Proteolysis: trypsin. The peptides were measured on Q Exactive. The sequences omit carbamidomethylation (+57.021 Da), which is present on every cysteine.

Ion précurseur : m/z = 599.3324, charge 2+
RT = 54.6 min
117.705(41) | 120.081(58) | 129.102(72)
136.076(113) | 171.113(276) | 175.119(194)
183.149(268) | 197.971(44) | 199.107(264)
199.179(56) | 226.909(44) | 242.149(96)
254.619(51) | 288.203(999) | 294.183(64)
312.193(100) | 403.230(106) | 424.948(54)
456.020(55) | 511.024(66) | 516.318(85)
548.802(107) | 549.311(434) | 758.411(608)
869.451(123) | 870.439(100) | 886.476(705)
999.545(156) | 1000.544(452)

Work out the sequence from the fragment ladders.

Precursor m/z 599.3324, charge 2+, neutral mass 1196.650 Da.

y series, C-terminal residue first, counted from water plus a proton (19.018):
y1 175.119: +156.101 = R
y2 288.203: +113.084 = L/I
y3 403.230: +115.027 = D
y4 516.318: +113.088 = L/I
y6 758.411: +242.093 = a gap consistent with N + Q
y7 886.476: +128.065 = Q
y8 999.545: +113.069 = L/I
Going from the last y ion to the whole peptide (MH+): 198.11 = a gap consistent with P + T

The b ladder begins at 1.007 (a proton) and is read from the N-terminus:
b2 199.107: +198.100 = a gap consistent with P + T
b3 312.193: +113.086 = L/I

Reading, N- to C-terminus: {198.100}LQ{242.093}LDLR (unresolved stretches are given as masses). Each L may be isoleucine.

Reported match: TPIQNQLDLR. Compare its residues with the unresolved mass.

Gap 198.100 -> TP (198.100)
Gap 242.093 -> NQ (242.102)
Calculated mass 1196.651 Da; observed 1196.650 Da.

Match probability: 0.99
Ion assignments:
- 288.20: y(2)
- 886.48: y(7)
- 758.41: y(6)
- 171.11: a(2)
- 199.11: b(2)
- 175.12: y(1)
- 999.55: y(8)
- 869.45: y(7)-NH3
- 548.80: y(9) 2+
- 403.23: y(3)
- 312.19: b(3)
- 242.15: internal-IQ
- 516.32: y(4)
- 294.18: b(3)-H2O